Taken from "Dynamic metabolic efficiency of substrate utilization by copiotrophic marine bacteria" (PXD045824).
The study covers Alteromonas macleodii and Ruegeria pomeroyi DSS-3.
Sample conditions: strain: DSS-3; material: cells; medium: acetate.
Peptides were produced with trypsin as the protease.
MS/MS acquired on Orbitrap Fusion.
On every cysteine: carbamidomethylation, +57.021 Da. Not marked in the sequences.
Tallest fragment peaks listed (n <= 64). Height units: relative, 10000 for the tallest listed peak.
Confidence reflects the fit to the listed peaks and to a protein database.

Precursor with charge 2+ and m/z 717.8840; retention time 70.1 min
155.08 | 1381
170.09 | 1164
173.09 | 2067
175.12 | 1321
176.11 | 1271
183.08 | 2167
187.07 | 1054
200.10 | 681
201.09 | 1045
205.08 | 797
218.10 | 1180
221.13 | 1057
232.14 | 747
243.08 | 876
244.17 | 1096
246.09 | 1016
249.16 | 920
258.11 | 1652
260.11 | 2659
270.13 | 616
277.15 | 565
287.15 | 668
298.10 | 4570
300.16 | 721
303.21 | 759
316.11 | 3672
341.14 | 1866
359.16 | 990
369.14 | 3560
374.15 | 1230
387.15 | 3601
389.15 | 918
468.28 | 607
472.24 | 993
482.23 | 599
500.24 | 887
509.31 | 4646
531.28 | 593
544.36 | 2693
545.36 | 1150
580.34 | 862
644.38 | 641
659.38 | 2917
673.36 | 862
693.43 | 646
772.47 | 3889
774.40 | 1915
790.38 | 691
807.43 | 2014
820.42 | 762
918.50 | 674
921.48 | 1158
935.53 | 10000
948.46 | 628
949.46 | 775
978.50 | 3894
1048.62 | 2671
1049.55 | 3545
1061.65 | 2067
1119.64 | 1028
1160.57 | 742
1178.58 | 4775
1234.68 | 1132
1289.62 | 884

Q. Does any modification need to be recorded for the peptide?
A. No, nothing to report.

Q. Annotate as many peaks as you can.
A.
- y2 +RK, 303.21
- y4 +QI, 544.36
- y5 +D, 659.38
- y6 +I, 772.47
- y7 +Y, 935.53
- y8 +I, 1048.62
- y10 +DA, 1234.68
- b2 +EA, 201.09
- b3 +D, 316.11
- b4 +A, 387.15
- b5 +I, 500.24
- y7-NH3, 918.50
- b2-H2O, 183.08
- b3-H2O, 298.10
- b4-H2O, 369.14
- a2, 173.09
- a4, 359.16
- a5, 472.24
- AD internal, 187.07
- IY-CO internal, 249.16
- ADA internal, 258.11
- IY internal, 277.15
- DAI internal, 300.16

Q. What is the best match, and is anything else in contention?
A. EADAIYIDQIRK
Est. probability: 99%

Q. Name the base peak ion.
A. The annotation at m/z 935.53 is y7, which stands for the last 7 residues (YIDQIRK), charge 1+.

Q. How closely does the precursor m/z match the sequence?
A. The computed m/z is 717.8830; the error is therefore +1.4 ppm.